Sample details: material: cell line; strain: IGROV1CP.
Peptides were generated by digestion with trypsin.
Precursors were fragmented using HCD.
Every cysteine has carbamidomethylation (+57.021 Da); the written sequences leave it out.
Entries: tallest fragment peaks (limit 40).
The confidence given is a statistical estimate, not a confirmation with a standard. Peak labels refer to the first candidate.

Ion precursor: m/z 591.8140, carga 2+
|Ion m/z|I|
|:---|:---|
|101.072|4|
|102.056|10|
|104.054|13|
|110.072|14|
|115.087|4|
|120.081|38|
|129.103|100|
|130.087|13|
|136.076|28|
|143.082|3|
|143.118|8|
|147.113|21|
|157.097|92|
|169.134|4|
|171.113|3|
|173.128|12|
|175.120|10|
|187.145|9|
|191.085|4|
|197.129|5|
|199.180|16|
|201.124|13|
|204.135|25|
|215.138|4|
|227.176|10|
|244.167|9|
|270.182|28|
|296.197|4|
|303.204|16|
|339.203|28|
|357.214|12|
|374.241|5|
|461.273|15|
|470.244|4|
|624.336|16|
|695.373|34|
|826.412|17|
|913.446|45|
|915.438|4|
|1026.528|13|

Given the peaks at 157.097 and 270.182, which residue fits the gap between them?
Spacing 113.085 -> leucine or isoleucine (L/I), residue mass 113.084.

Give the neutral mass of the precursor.
Multiplying (m/z − 1.00728) by 2 gives a neutral mass of 1181.613 Da.

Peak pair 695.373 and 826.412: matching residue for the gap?
Observed difference: 131.039. Matching residue: methionine (M). Residue mass: 131.040.

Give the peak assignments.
{"129.103": "a1", "157.097": "b1", "913.446": "y9", "695.373": "y7", "339.203": "b3-18", "136.076": "Imm-Y", "270.182": "b2", "204.135": "y2", "147.113": "y1", "826.412": "y8", "624.336": "y6", "303.204": "y3", "461.273": "y5", "1026.528": "y10", "104.054": "Imm-M", "201.124": "internal LS", "130.087": "y1-17", "357.214": "b3", "173.128": "internal LS-28", "143.118": "internal AV-28", "374.241": "y4", "470.244": "b4-18", "171.113": "internal AV"}

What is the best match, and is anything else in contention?
  (+43.01)-LLSMAYSAVGK (0.99)

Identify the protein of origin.
Proteasome adapter and scaffold protein ECM29 (ECPAS, Q5VYK3), residues 415 to 425.

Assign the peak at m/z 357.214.
Ion b3 is the peak at m/z 357.214: the first 3 residues (LLS), charge 1+.

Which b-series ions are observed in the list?
b1, b2 and b3.